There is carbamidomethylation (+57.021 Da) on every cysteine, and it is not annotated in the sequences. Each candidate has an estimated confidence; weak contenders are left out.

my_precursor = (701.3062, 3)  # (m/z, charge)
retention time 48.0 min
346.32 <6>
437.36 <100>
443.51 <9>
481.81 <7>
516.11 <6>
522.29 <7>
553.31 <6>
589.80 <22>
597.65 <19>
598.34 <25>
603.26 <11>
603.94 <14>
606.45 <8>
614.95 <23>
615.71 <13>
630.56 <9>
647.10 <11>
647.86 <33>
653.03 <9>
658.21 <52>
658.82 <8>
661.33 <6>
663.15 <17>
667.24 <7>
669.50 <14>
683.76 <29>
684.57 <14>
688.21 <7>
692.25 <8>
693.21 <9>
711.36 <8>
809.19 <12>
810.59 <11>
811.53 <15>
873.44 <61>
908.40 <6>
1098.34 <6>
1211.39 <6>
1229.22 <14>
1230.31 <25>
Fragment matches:
y5+	661.33
y7+ +PD	873.44
y7++	437.36
y9++ +GI	522.29
y10++ +Y	603.94
y11++ +S	647.10
y14++ +TLI	810.59
b7+	809.19
b11+	1229.22
b6-H3PO4+	598.34
b7-H3PO4+	711.36
b10-H2O+	1098.34
b11-H2O+	1211.39
b11-H2O++	606.45
b12-H3PO4++ or b11++	614.95
Proposed peptides:
  AS(ph)NETLISYGIPDNDEQR (0.65)
  ASNET(ph)LISYGIPDNDEQR (0.25)
Source protein: Spermatogenesis-associated protein 33 (Spata33, Q8C624); Taxon: Mus musculus; Neutral mass: 2100.897 Da

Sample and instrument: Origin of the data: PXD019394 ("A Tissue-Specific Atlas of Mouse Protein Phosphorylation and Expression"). The sample derives from Mus musculus. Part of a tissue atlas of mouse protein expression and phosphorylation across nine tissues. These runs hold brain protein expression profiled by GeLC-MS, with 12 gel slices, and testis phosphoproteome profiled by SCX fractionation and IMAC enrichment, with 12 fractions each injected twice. Experimental condition: run type: fraction series; material: testis; extract: phosphopeptides, SCX-IMAC enrichment; fraction: 3. Proteolytic enzyme: trypsin. Acquisition: CID on LTQ Orbitrap. MS2 resolution: low (0.5 m/z tolerance).